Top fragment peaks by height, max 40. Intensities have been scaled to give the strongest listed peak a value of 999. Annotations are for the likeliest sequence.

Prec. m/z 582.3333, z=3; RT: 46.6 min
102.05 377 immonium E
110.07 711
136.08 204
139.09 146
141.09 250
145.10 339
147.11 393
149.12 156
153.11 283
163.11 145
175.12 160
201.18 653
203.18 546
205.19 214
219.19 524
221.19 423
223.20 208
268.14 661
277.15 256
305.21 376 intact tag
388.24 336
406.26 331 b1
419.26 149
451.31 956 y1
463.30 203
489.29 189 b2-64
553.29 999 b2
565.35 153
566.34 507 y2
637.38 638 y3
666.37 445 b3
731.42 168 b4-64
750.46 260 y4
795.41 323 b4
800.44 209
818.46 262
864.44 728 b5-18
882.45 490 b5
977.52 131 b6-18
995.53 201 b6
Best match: [+304.2054]-TM[+15.9949]LESLIADK[+304.2054], 0.99
Modified residues: an iTRAQ 8-plex tag on the N-terminus, oxidation on M2 and an iTRAQ 8-plex tag on K10; Theoretical neutral mass: 1743.9902 Da; Error: -6.9 ppm; Explained intensity: 48%; Cleavages seen: 9 of 9; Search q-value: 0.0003; Order not shown by the fragments: none

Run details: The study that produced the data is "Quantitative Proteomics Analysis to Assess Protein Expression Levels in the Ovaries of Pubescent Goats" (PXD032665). The sample comes from Capra hircus. The sample: strain: Anhui white goat; material: ovary; itraq mix: prepubertal and pubertal ovaries. Digest: trypsin. The mass spectrometer was Q Exactive HF.